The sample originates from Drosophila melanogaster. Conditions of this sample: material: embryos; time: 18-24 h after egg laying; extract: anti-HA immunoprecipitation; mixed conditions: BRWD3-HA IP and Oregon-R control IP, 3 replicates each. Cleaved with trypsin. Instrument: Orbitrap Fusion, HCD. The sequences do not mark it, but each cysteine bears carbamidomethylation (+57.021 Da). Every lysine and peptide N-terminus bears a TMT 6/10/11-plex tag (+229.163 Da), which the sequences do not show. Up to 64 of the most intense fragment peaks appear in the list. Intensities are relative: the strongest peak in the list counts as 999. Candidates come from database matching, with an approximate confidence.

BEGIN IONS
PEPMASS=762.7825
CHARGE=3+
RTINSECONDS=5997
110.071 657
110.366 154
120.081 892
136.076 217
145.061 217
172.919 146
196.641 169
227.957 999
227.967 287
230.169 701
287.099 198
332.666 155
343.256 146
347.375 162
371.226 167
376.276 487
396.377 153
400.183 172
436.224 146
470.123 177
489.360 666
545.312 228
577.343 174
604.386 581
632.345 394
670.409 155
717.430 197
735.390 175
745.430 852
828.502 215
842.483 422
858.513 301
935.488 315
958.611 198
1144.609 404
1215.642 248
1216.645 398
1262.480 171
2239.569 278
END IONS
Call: SLDSLLGNDAILQLDLK
Probability: 0.98
PTMs: only the fixed ones | Molecular formula: C96[13C]8H178N22[15N]2O32 | Intensity explained: 47% | Neutral mass: 2285.326 Da | Residues whose order the peaks leave open: S1-D3, G7-D9, L12-L14
Annotation:
230.169  tag ion
287.099  GND internal
371.226  SLLG internal
376.276  y1
400.183  LGND internal
489.360  y2
545.312  b3
604.386  y3
632.345  b4
717.430  a5
745.430  b5
828.502  y5-NH3
858.513  b6
958.611  y6
1144.609  b9
1215.642  b10